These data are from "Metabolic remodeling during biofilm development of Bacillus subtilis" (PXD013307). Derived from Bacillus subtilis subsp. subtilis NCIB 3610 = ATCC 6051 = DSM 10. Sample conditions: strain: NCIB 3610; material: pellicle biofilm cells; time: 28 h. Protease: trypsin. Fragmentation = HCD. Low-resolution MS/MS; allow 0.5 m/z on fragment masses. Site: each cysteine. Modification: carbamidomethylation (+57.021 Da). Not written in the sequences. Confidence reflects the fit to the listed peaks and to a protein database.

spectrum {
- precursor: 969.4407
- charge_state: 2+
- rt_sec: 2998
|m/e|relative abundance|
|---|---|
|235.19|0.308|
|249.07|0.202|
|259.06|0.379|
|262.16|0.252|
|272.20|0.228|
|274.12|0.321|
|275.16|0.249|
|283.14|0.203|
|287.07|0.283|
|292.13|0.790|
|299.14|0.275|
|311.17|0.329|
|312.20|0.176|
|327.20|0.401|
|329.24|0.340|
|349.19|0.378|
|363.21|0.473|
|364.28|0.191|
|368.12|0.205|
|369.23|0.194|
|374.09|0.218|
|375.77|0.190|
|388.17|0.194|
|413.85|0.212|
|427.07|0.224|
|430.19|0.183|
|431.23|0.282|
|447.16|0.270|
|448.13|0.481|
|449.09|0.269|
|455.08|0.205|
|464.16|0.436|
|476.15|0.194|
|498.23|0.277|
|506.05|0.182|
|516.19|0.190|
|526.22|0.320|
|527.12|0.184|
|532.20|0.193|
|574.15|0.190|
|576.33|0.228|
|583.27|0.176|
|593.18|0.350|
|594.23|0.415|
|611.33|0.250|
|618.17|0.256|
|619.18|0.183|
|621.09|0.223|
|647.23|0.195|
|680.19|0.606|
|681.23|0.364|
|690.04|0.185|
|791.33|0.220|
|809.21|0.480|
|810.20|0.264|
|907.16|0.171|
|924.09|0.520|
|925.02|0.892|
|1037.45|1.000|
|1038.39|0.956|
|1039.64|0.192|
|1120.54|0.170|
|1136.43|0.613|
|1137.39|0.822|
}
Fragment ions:
ion	m/z
y9	1037.45
y10	1136.43
y6	680.19
y8	924.09
y7	809.21
y4	464.16
y3	349.19
y5	593.18
b4	329.24
b4-H2O	311.17
y4-NH3	447.16
y7 13C	810.20
y2	262.16
a6	611.33
b3	272.20
y7-H2O	791.33
b5	476.15
Sequence: ALSGFYYVLDESEDSDK, high
PTMs: none; Chemical formula: C86H124N18O33; Calculated monoisotopic mass: 1936.8578 Da; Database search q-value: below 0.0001; Source protein: Small ribosomal subunit biogenesis GTPase RsgA (rsgA, O34530)